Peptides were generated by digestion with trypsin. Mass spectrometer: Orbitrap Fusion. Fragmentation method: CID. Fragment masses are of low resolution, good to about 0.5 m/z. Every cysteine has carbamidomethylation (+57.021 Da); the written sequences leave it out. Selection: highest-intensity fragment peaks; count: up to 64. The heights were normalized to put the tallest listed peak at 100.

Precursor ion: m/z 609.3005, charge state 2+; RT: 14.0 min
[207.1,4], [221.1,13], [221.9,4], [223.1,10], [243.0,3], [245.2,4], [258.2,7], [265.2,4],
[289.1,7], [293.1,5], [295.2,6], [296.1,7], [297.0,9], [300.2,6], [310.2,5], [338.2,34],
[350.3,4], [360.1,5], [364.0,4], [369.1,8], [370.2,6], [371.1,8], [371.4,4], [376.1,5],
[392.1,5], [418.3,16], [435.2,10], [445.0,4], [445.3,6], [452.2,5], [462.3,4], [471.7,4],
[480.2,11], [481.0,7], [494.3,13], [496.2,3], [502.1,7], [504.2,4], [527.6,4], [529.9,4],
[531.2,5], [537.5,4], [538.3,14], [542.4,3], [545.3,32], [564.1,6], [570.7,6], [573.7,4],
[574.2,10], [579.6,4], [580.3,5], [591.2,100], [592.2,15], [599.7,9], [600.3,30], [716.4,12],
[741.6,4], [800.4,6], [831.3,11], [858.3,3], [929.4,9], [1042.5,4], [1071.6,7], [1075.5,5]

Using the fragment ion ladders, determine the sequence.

The precursor, m/z 609.3005 with charge state 2+, has neutral mass 1216.586 Da.

Stepping through the y ions from the C-terminus, beginning from water plus a proton (19.018):
y ion 289.1: +270.1 = a gap that fits N + R (order open)
y ion 418.3: +129.2 = E
y ion 531.2: +112.9 = L/I
y ion 716.4: +185.2 = a gap that fits A + N, or G + K/Q (order open)
y ion 831.3: +114.9 = D
y ion 1075.5: +244.2 = a gap that fits D + E, or F + P, or L/I + M, or M(+15.99) + P (order open)
From the final y ion to the whole peptide (MH+): 142.1 = possibly A + A

Starting from a proton (1.007), the b series reads from the N-terminus:
b ion 258.2: +257.2 = a gap that fits A + W, or C(+57.02) + P, or E + K/Q, or R + T (order open)
b ion 502.1: +243.9 = a gap that fits D + E, or F + P, or L/I + M, or M(+15.99) + P (order open)
b ion 800.4: +298.3 = a stretch that the mass alone does not identify
b ion 929.4: +129.0 = E
b ion 1071.6: +142.2 = possibly A + A
Spacing between the final b ion and MH+ minus water: 128.0 = K/Q

Given the precursor mass, the b ion at 258.2 and the y ion at 1075.5 break bonds that are 115.1 apart: D
Given the precursor mass, the b ion at 258.2 and the y ion at 831.3 break bonds that are 129.1 apart: E

Combined: [142.1 Da]DED[185.2 Da]LE[142.2 Da](K/Q). These steps give only the mass of each gap. Leu and Ile weigh the same, so both are written L.

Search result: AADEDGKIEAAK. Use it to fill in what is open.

AA weighs 142.074, for the gap of 142.1.
GK weighs 185.116, for the gap of 185.2.
AA weighs 142.074, for the gap of 142.2.
The whole peptide comes to 1216.594 Da, against 1216.586 measured.

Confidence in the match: very high
Annotation: b3 (258.2); y3 (289.1); b4-18 (369.1); y4 (418.3); b5 (502.1); y5 (531.2); y10^2 (538.3); y11^2 (574.2); precursor-18^2 (600.3); y7 (716.4); b8 (800.4); y8 (831.3); b9 (929.4); b11 (1071.6); y10 (1075.5)